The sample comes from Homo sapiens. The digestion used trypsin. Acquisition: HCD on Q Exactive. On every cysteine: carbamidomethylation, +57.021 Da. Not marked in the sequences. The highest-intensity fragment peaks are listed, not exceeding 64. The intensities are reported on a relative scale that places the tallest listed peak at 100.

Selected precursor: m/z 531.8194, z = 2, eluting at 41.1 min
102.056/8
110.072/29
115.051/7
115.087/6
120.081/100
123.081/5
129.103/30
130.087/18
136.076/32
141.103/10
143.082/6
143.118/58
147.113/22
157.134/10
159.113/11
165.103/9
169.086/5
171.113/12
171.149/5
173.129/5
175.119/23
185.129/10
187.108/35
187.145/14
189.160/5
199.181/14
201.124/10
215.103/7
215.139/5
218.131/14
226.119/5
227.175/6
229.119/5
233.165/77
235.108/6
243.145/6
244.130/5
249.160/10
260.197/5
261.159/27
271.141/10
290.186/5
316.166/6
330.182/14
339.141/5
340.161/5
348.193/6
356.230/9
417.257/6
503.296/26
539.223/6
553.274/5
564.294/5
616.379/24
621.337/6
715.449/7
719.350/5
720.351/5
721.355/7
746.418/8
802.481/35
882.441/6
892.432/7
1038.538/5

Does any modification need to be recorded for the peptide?
Yes, report a diglycine remnant of ubiquitin on K6.

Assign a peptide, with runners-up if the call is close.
{"LFSVIK(+114.04)NK": "99%"}

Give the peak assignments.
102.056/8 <n/a>
110.072/29 <n/a>
115.051/7 <n/a>
115.087/6 <n/a>
120.081/100 <imm(F)>
123.081/5 <n/a>
129.103/30 <y1-H2O>
130.087/18 <y1-NH3>
136.076/32 <n/a>
141.103/10 <n/a>
143.082/6 <n/a>
143.118/58 <n/a>
147.113/22 <y1>
157.134/10 <n/a>
159.113/11 <int(SV-CO)>
165.103/9 <n/a>
169.086/5 <n/a>
171.113/12 <n/a>
171.149/5 <n/a>
173.129/5 <n/a>
175.119/23 <n/a>
185.129/10 <n/a>
187.108/35 <int(SV)>
187.145/14 <n/a>
189.160/5 <n/a>
199.181/14 <n/a>
201.124/10 <n/a>
215.103/7 <n/a>
215.139/5 <n/a>
218.131/14 <n/a>
226.119/5 <n/a>
227.175/6 <n/a>
229.119/5 <n/a>
233.165/77 <a2>
235.108/6 <int(FS)>
243.145/6 <y2-H2O>
244.130/5 <y2-NH3>
249.160/10 <n/a>
260.197/5 <n/a>
261.159/27 <b2>
271.141/10 <n/a>
290.186/5 <n/a>
316.166/6 <n/a>
330.182/14 <b3-H2O>
339.141/5 <n/a>
340.161/5 <n/a>
348.193/6 <b3>
356.230/9 <int(IK(+114.04))>
417.257/6 <n/a>
503.296/26 <y3>
539.223/6 <n/a>
553.274/5 <n/a>
564.294/5 <n/a>
616.379/24 <y4>
621.337/6 <n/a>
715.449/7 <y5>
719.350/5 <n/a>
720.351/5 <n/a>
721.355/7 <n/a>
746.418/8 <n/a>
802.481/35 <b6>
882.441/6 <n/a>
892.432/7 <n/a>
1038.538/5 <n/a>

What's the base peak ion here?
The ion imm(F) accounts for m/z 120.081: the immonium ion of phenylalanine.

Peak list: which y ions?
y1, y3, y4 and y5.